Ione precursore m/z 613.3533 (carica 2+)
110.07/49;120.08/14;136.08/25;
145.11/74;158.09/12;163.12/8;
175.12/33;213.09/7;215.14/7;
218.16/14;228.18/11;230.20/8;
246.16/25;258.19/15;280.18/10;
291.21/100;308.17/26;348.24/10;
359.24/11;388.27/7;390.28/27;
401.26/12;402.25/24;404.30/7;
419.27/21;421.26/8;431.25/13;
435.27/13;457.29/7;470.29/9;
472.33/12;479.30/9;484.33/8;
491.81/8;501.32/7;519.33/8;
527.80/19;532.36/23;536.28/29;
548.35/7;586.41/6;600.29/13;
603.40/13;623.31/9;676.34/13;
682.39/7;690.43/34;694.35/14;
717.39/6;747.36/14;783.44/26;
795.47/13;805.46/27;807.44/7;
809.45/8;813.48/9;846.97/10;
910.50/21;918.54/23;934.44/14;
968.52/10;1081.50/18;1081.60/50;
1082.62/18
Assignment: (+144.10)-YLDSALQK(+144.10)
Confidence in the match: secure, 99%
PTMs: an iTRAQ 4-plex tag on the N-terminus and an iTRAQ 4-plex tag on K8 | Share of listed intensity explained: 44% | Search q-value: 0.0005 | Species: Mus musculus | Measured neutral mass: 1224.692 Da | Residues the ladder does not order: none
Marked peaks: 136.08 (immonium Y), 145.11 (intact tag), 280.18 (a1), 291.21 (y1), 308.17 (b1), 401.26 (y2-H2O), 402.25 (y2-NH3), 419.27 (y2), 421.26 (b2), 532.36 (y3), 536.28 (b3), 603.40 (y4), 623.31 (b4), 676.34 (b5-H2O), 690.43 (y5), 694.35 (b5), 805.46 (y6), 807.44 (b6), 918.54 (y7)

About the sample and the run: The specimen is from Mus musculus. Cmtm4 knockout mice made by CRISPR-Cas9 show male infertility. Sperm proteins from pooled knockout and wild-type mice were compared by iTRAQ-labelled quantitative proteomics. Sample details: material: sperm; itraq mix: Cmtm4 knockout and wild type. The protein sample was treated with trypsin for digestion. Instrument = Q Exactive.